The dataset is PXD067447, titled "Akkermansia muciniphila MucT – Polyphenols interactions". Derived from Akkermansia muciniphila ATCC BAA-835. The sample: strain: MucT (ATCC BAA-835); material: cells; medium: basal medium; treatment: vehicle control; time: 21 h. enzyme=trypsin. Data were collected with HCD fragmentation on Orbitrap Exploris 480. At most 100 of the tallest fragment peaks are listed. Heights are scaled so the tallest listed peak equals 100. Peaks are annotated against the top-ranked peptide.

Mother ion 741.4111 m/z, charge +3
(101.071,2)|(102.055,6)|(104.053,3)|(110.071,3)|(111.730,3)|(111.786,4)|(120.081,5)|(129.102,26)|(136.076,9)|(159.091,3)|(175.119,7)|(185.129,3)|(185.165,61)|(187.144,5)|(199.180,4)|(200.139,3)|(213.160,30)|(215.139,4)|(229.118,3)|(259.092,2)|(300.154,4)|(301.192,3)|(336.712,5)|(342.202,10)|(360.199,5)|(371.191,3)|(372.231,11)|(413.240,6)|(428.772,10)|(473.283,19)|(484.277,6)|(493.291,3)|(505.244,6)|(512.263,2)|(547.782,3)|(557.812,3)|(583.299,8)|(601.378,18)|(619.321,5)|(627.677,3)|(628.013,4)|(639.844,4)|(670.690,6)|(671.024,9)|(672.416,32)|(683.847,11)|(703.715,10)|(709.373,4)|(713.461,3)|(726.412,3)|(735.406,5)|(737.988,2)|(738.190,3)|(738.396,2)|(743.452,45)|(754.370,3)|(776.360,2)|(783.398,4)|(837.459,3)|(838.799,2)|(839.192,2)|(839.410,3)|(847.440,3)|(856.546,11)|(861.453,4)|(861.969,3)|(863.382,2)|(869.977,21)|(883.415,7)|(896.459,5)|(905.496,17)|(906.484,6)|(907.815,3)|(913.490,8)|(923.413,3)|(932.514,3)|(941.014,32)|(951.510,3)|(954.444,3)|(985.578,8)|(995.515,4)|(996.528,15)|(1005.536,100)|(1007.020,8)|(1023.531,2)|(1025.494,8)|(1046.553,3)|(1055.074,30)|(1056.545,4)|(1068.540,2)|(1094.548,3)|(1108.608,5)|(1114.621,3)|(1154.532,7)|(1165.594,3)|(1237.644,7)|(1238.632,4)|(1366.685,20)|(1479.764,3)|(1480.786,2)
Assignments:
175.119,y1
360.199,y3
473.283,y4
601.378,y5
301.192,y5^2
672.416,y6
336.712,y6^2
743.452,y7
372.231,y7^2
428.772,y8^2
985.578,y9
493.291,y9^2
1114.621,y10
557.812,y10^2
869.977,y15^2
905.496,y16^2
941.014,y17^2
627.677,y17^3
1005.536,y18^2
670.690,y18^3
1055.074,y19^2
703.715,y19^3
213.160,b2
342.202,b3
413.240,b4
484.277,b5
995.515,b9
1108.608,b10
1237.644,b11
619.321,b11^2
1366.685,b12
683.847,b12^2
1479.764,b13
996.528,y18-18^2
1046.553,y19-17^2
185.165,a2
735.406,precursor-18^3
185.129,int IA
200.139,int AK
229.118,int VE
259.092,int EE
300.154,int VEA
371.191,int VEAA
754.370,int PREELE
102.055,E immonium
628.013,y17^3 isotope
671.024,y18^3 isotope
First choice: IVEAAPREELEEIAAKLNAR, confident
Molecular formula: C96H164N28O32
Theoretical neutral mass: 2221.2066 Da
Source protein: Protein translocase subunit SecA (secA, B2UPV6)
Residues: 67-86
Species: Akkermansia muciniphila
Neutral mass: 2221.211 Da
Stretches of unproven order: P6-E9, N18-A19